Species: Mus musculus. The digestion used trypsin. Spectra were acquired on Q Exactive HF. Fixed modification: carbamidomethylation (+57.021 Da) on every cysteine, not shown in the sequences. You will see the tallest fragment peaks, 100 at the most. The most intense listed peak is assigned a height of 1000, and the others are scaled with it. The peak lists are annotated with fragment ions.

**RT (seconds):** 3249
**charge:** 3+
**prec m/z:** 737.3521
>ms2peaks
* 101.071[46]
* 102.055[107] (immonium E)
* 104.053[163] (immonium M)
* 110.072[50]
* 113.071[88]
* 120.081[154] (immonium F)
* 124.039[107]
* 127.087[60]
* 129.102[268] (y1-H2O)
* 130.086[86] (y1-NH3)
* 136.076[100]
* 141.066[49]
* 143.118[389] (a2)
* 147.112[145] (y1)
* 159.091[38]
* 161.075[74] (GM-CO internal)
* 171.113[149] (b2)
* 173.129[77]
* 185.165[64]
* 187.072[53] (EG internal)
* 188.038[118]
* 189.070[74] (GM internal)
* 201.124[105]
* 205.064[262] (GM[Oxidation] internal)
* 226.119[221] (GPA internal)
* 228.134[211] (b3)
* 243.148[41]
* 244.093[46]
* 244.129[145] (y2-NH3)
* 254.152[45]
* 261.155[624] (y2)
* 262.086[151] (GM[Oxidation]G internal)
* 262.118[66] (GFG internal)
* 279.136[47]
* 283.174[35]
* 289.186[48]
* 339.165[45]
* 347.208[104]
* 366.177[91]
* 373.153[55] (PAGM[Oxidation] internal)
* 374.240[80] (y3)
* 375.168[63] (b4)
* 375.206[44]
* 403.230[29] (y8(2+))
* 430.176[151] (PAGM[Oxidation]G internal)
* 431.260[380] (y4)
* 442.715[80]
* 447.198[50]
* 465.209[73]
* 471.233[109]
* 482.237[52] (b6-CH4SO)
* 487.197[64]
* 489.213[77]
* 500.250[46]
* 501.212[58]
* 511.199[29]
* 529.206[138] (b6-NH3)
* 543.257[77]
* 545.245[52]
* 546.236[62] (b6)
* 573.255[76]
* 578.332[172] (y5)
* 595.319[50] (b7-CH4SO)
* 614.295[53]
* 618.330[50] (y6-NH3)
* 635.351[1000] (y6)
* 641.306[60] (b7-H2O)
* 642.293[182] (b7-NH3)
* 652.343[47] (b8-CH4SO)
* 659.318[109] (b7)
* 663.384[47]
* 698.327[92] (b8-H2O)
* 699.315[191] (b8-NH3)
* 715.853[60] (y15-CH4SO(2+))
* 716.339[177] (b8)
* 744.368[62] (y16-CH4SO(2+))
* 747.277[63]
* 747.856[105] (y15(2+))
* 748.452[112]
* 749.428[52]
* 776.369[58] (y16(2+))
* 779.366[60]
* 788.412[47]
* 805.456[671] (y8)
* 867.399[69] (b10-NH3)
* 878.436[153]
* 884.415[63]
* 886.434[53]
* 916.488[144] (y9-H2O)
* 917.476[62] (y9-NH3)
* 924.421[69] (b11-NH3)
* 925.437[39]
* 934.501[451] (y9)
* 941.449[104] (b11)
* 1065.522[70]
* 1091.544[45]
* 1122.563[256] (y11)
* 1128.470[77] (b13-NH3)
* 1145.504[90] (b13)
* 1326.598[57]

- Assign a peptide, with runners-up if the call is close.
  GIGM[Oxidation]GNLGPAGM[Oxidation]GMEGIGFGINK
Posterior probability: 99%

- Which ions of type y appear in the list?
  y1, y2, y3, y4, y5, y6, y8, y9, y11, y15 and y16.

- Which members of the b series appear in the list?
  b2, b3, b4, b6, b7, b8, b11 and b13.